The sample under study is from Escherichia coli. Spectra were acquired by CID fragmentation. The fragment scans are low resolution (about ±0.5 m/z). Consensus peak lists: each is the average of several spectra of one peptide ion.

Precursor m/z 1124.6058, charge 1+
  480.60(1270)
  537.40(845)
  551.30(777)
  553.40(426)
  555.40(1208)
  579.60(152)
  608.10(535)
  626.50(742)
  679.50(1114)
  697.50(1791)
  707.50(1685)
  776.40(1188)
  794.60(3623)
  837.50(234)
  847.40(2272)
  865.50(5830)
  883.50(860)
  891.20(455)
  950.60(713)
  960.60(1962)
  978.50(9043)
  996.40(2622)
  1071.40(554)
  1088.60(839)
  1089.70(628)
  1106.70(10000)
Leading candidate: LQADAAHSALK (confident, 99%)
Modified residues: none | Backbone bonds with an ion: 8 of 10 | Taxon: Escherichia coli | Residues the ladder does not order: L1-Q2, A3-D4
Annotation: 555.40 (y5), 626.50 (y6), 697.50 (y7), 883.50 (y9), 707.50 (b7), 794.60 (b8), 865.50 (b9), 978.50 (b10), 537.40 (y5-H2O), 776.40 (b8-H2O), 847.40 (b9-H2O), 960.60 (b10-H2O), 950.60 (a10), 679.50 (y7-H2O or a7), 1106.70 (precursor-H2O)